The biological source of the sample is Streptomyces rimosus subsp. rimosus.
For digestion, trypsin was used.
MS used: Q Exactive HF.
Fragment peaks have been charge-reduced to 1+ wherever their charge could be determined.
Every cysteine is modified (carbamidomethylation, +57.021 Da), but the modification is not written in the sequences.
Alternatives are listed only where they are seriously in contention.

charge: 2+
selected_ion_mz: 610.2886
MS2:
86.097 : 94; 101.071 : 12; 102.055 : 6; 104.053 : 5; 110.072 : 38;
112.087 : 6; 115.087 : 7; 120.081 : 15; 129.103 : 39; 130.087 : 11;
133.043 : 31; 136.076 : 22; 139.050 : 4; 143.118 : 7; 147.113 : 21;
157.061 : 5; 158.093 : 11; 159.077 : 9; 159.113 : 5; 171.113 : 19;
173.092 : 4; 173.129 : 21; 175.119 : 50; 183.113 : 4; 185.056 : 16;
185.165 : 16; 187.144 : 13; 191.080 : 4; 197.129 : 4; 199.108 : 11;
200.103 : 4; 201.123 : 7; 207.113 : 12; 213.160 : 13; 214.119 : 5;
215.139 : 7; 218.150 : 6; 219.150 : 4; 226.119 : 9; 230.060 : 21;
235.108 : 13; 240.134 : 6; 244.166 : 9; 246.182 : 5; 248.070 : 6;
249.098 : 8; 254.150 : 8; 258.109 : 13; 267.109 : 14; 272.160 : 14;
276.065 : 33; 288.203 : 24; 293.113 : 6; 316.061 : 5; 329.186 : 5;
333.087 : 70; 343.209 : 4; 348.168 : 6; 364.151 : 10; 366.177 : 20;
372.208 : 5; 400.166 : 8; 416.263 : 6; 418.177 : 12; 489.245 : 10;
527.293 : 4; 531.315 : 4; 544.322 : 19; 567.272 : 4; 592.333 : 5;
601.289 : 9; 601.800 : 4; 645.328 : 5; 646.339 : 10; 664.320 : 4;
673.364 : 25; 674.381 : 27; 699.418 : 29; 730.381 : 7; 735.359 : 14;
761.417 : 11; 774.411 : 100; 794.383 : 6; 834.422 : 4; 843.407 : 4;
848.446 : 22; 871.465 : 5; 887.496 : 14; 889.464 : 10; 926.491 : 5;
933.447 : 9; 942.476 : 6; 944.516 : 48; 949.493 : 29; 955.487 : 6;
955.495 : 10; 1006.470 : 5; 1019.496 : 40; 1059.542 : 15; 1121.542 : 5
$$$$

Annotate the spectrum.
[(86.097, "Imm-L/I"), (101.071, "Imm-Q"), (102.055, "Imm-E"), (112.087, "Imm-R-NH3"), (133.043, "a1"), (158.093, "y1-NH3"), (175.119, "y1"), (248.070, "a2"), (254.150, "int. GLT-H2O"), (272.160, "int. GLT"), (276.065, "b2"), (288.203, "y2"), (333.087, "b3"), (416.263, "y3"), (527.293, "y4-NH3"), (544.322, "y4"), (601.289, "precursor-H2O^2+"), (673.364, "y5"), (774.411, "y6"), (887.496, "y7"), (944.516, "y8"), (1059.542, "y9")]

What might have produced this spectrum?
1. CDGLTEQQLR - near certain

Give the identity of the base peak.
The peak at m/z 774.411 belongs to y6, i.e. the last 6 residues (TEQQLR), charge 1+.